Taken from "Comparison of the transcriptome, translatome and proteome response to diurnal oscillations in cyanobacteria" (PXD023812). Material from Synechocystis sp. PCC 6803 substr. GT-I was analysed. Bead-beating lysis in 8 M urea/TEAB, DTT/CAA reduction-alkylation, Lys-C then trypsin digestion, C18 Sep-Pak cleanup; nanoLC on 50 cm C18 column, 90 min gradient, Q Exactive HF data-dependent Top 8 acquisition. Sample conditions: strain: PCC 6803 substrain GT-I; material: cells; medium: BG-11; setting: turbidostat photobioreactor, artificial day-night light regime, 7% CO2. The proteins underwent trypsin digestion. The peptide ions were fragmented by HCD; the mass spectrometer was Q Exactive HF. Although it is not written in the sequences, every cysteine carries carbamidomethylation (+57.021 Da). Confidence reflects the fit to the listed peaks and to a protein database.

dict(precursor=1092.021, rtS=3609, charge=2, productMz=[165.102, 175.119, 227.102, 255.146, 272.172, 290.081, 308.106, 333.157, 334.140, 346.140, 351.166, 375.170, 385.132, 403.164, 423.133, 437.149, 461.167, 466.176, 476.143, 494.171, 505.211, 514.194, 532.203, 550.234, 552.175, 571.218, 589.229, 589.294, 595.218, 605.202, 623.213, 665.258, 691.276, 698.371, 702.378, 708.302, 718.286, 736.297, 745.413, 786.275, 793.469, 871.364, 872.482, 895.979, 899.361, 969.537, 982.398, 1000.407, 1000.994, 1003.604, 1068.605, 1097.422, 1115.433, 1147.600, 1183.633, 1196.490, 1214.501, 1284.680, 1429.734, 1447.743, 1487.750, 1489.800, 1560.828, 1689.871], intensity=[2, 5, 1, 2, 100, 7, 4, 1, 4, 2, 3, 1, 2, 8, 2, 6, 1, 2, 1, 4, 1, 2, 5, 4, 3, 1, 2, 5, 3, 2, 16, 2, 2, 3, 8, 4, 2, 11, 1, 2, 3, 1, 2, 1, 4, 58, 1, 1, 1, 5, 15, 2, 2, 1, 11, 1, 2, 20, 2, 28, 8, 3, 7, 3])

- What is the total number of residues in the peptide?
  19 residues long.

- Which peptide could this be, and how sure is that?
  ADFCEIYTDVPGILTTDPR (near certain)

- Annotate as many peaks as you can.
  - 175.119: y1+
- 255.146: y2-NH3+
- 272.172: y2+
- 290.081: int. CE
- 308.106: int. FC
- 334.140: b3+
- 403.164: int. CEI
- 423.133: int. DFC
- 437.149: int. FCE
- 466.176: a4+
- 494.171: b4+
- 550.234: int. FCEI
- 552.175: int. DFCE
- 589.294: y5+
- 595.218: a5+
- 605.202: b5-H2O+
- 623.213: b5+
- 702.378: y6+
- 708.302: a6+
- 718.286: b6-H2O+
- 736.297: b6+
- 871.364: a7+
- 872.482: y8+
- 899.361: b7+
- 969.537: y9+
- 982.398: b8-H2O+
- 1000.407: b8+
- 1068.605: y10+
- 1097.422: b9-H2O+
- 1115.433: b9+
- 1183.633: y11+
- 1196.490: b10-H2O+
- 1214.501: b10+
- 1284.680: y12+
- 1429.734: y13-H2O+
- 1447.743: y13+
- 1560.828: y14+
- 1689.871: y15+